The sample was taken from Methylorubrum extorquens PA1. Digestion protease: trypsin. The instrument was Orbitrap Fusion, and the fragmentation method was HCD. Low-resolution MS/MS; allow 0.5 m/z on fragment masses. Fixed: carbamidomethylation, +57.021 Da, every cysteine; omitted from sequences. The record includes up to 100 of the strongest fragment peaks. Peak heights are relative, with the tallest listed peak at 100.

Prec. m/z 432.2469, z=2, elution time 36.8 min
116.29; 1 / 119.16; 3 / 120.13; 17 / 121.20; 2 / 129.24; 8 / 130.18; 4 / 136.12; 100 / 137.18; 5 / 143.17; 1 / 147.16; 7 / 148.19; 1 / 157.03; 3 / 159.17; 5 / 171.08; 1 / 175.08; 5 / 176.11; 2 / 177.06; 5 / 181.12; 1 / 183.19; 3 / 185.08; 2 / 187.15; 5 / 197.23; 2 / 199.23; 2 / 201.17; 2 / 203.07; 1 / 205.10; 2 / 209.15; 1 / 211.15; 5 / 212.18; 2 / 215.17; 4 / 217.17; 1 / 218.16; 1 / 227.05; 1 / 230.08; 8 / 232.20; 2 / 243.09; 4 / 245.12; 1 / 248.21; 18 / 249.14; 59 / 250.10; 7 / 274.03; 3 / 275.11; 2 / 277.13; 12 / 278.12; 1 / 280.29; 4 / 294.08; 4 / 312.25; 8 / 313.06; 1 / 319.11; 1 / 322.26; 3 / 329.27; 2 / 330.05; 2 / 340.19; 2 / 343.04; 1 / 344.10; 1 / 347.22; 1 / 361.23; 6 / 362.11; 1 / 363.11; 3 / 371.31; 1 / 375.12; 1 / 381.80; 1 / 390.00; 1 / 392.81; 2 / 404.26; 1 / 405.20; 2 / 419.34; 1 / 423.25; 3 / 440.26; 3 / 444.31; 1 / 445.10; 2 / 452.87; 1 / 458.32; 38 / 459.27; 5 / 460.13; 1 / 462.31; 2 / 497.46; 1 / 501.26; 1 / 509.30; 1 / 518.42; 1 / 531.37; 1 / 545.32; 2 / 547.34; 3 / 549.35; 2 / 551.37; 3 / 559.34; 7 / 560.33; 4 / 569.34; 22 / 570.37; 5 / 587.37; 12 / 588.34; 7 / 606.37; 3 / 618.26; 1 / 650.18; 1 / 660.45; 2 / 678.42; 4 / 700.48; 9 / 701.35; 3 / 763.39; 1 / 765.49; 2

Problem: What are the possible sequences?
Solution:
- YLEPLTK - near certain, 99%

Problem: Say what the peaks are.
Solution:
y1-H2O	129.24
y1	147.16
y4²⁺ or y2-H2O	230.08
y2	248.21
a2	249.14
b2	277.13
y3	361.23
y3 M+1	362.11
y4-H2O	440.26
y4	458.32
y4 M+1	459.27
y5-H2O	569.34
y5	587.37
y6	700.48
y6 M+1	701.35

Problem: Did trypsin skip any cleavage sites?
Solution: No.